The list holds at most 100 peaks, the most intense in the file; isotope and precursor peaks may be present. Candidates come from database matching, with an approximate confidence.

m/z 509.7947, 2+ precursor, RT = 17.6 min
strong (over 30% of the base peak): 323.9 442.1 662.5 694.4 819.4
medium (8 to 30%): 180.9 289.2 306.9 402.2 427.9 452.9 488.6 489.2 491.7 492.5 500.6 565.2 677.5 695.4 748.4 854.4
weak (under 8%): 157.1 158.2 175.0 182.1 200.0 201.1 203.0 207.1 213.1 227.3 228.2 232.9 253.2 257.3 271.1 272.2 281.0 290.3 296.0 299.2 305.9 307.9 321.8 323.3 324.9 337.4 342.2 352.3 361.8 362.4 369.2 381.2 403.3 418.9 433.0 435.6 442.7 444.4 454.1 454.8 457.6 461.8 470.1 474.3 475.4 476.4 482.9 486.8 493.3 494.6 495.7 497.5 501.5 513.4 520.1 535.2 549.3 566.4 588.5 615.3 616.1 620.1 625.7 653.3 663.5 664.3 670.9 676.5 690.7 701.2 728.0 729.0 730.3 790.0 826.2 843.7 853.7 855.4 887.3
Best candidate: AKAAGANFLR - very high, 99%
PTMs: none; Elemental formula: C45H75N15O12; Calculated monoisotopic mass: 1017.5720 Da; Share of listed intensity explained: 16%; Bond coverage: 5 of 9; Taxon: Trichococcus patagoniensis; Order not shown by the fragments: A1-K2, G5-A6, N7-L9
Fragment assignments: y8 = 819.4; precursor-H2O^2 = 500.6; y6 = 677.5; y7 = 748.4; b2 = 200.0; b3-H2O = 253.2; y1 = 175.0; y4 = 549.3; b4 = 342.2

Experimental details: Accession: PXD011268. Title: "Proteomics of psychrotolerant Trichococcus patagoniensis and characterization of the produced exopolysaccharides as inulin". The sample under study is from Trichococcus patagoniensis. Sample conditions: strain: DSM 18806T; material: cells; treatment: growth at 0 °C; extract: French press lysate, in-gel tryptic digest; fraction: gel slice c. Protease for the digest: trypsin. Instrument: LTQ Orbitrap; fragmentation: CID. Expect fragment mass errors of up to 0.5 m/z.